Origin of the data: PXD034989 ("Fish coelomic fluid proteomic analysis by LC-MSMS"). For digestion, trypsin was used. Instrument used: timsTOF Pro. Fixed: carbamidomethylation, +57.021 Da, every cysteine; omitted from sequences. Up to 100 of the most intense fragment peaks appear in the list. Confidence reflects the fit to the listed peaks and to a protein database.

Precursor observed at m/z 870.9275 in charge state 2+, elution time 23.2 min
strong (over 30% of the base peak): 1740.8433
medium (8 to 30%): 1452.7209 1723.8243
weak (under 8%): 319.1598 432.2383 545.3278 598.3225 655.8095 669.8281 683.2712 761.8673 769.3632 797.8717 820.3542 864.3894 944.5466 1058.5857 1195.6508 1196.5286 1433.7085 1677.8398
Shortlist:
- CKPCHNGGTLALLDGK, probability 99%
PTMs: only the fixed ones
Mass error: -2.4 ppm
Share of listed intensity explained: 88%
Bonds covered: 9 of 15
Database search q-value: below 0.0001
Measured neutral mass: 1739.840 Da
Residues whose order the peaks leave open: C1-K2, P3-C4, G7-A11
Assigned peaks:
319.16: y3
432.24: y4
545.33: y5
598.32: y12++
669.83: y13-NH3++
683.27: b5
769.36: b14++
797.87: b15++
944.55: y10
1058.59: y11
1195.65: y12
1196.53: b11
1452.72: y14
1740.84: prec